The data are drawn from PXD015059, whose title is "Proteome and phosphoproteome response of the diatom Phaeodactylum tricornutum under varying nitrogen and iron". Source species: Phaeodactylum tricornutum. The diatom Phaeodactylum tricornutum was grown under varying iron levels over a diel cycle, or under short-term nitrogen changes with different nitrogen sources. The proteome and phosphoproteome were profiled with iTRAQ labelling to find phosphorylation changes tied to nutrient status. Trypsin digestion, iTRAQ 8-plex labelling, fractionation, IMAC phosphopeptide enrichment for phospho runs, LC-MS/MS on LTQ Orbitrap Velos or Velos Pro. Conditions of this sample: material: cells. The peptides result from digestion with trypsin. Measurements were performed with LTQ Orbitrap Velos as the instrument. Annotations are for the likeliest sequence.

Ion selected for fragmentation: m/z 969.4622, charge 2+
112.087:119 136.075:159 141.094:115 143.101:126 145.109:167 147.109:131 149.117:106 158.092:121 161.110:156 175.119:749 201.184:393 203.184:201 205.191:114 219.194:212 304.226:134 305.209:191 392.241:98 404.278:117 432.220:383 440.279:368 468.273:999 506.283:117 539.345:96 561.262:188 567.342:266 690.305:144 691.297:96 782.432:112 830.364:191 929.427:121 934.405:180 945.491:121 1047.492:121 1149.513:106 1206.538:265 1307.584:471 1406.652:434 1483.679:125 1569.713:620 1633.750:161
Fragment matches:
ion	m/z
y1 +R	175.119
y4 +AGE	432.220
y5 +E	561.262
y6 +E	690.305
b1 +[iTRAQ8plex]-Y	468.273
b2 +V	567.342
b5 +TGG	782.432
b6 +Y	945.491
y1-NH3	158.092
y8-CH4SO	830.364
y9-CH4SO	929.427
y11-CH4SO	1149.513
y12-CH4SO	1206.538
y13-CH4SO	1307.584
y14-CH4SO	1406.652
a1	440.279
a2	539.345
Imm-R-NH3	112.087
Imm-Y	136.075
Sequence: [iTRAQ8plex]-YVTGGYVGM[Oxidation]EEAGER [99%]
Elemental formula: C76[13C]7H128N21[15N]O29S
Mass error: -2.3 ppm
From protein: Protochlorophyllide reductase (PTTT1_LOCUS38559, A0A8J9X6P2)
Location: 53-67
Species: Phaeodactylum tricornutum
Neutral mass: 1936.910 Da